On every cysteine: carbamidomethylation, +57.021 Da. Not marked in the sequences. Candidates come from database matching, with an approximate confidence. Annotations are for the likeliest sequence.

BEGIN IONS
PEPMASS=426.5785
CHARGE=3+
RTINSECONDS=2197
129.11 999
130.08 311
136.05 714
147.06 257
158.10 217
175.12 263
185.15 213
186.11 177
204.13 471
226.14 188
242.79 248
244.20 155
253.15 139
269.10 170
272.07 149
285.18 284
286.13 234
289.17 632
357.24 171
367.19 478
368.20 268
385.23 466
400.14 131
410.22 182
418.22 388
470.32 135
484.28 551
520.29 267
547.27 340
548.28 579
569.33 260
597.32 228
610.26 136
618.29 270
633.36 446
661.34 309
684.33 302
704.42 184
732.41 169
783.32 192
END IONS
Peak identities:
* 147.06 = y1
* 204.13 = y2
* 367.19 = y3
* 610.26 = y5
* 484.28 = b4
* 242.79 = b4²⁺
* 597.32 = b5
* 783.32 = b7
* 129.11 = y1-H2O
* 185.15 = a2 or b3²⁺
* 136.05 = imm Y
Putative peptide: VIRDLADKYGK, 0.99
Bond coverage: 7 of 10
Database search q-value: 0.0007

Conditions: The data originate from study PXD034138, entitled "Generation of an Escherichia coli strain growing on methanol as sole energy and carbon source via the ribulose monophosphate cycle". Sample from Escherichia coli. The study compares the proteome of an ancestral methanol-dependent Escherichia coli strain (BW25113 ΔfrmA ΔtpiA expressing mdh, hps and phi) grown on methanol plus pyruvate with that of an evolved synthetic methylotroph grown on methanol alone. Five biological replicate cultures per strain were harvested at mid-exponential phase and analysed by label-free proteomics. The sample: material: cells. Digestion enzyme: trypsin. The instrument in this experiment was Orbitrap Fusion Lumos. Fragment m/z values are accurate only to about 0.5.